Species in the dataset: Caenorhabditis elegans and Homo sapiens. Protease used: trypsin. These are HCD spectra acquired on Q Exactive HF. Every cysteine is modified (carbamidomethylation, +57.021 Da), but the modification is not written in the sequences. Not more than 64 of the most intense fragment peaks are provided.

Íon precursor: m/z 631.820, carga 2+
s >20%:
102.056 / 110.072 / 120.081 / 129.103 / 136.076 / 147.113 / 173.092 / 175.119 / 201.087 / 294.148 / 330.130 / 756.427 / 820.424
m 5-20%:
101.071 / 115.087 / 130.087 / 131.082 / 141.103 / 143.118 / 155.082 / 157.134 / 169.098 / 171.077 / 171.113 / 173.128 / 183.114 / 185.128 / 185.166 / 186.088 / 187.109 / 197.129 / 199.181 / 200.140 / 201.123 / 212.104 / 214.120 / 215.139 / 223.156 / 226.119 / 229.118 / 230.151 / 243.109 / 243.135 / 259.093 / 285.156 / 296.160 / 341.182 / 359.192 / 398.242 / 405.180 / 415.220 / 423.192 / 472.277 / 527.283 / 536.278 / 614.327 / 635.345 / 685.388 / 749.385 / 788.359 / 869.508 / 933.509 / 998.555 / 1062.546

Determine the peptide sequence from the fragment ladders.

Precursor m/z 631.820 at 2+ works out to 1261.625 Da neutral mass.

In the y series, reading runs from the C-terminus and begins at water plus a proton (19.018):
y1 147.113: +128.095 = K
y2 294.148: +147.035 = M(+15.99)
y3 423.192: +129.044 = E
y4 536.278: +113.086 = L/I
y5 635.345: +99.067 = V
y6 749.385: +114.040 = N
y7 820.424: +71.039 = A
y8 933.509: +113.085 = L/I
y9 1062.546: +129.037 = E
From the final y ion to the full peptide (MH+): 200.09 = a gap that could be A + E

The b ladder begins at 1.007 (a proton) and is read from the N-terminus:
b2 201.087: +200.080 = a gap that could be A + E
b3 330.130: +129.043 = E

From these steps alone: {200.080}ELANVLEM(ox)K. Read L as L or I.

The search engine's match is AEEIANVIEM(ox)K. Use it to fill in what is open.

AE accounts for the 200.080 gap (calc. 200.080).
The whole peptide comes to 1261.622 Da, against 1261.625 measured.

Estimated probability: 99%
Fragment ions:
imm(E)	102.056
y1-18	129.103
y1-17	130.087
y1	147.113
internal-IA-28	157.134
a2	173.092
internal-IA	185.128
internal-AN	186.088
b2	201.087
internal-NV	214.120
internal-EI-28	215.139
y2-64	230.151
internal-EI	243.135
internal-EE	259.093
internal-ANV	285.156
y2	294.148
b3	330.130
y3-64	359.192
internal-IANV	398.242
y3-18	405.180
y3	423.192
y4-64	472.277
y4	536.278
y5	635.345
y6-64	685.388
y6	749.385
y7-64	756.427
y7	820.424
y8-64	869.508
y8	933.509
y9-64	998.555
y9	1062.546